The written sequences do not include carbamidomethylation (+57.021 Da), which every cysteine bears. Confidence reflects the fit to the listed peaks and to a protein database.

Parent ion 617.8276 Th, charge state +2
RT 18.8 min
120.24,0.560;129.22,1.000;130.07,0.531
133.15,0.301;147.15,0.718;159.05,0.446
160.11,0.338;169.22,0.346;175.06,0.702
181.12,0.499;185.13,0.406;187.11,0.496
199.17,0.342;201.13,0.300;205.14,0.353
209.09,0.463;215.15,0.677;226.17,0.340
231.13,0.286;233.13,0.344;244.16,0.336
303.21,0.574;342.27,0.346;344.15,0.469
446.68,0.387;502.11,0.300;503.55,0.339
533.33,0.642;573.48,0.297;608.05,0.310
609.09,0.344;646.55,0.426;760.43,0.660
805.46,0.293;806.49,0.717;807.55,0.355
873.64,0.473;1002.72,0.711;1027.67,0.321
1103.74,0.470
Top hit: MTELNITEKR
Assignment confidence: high, 99%
Elemental formula: C51H91N15O18S | Theoretical neutral mass: 1233.6387 Da | Precursor error: +1.6 ppm | Explained intensity: 39% | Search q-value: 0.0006 | Precursor neutral mass: 1233.641 Da
Peaks accounted for: 1002.72: y8, 175.06: y1, 215.15: b2-H2O, 760.43: y6, 533.33: y4, 303.21: y2, 873.64: y7, 1103.74: y9, 344.15: b3-H2O, 646.55: y5, 205.14: a2, 233.13: b2, 609.09: precursor-H2O++, 502.11: y8++

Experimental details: Species sampled: Buchnera aphidicola str. APS (Acyrthosiphon pisum). Buchnera cells isolated from pea aphids, lysed (lysozyme, EDTA, Triton, DNase), pH 10, 5000g spins, 30,000g pellet in TET buffer; SDS-PAGE bands excised; C18 nanoLC-MS/MS on Orbitrap Fusion, HCD; SEQUEST/Proteome Discoverer. Sample details: strain: APS (symbiont of Acyrthosiphon pisum); material: Buchnera cells isolated from pea aphids; host: Acyrthosiphon pisum line LSR1, 4th instar. Proteins were cut into peptides with trypsin. The measurements were made on Orbitrap Fusion. MS2 resolution: low (0.5 m/z tolerance).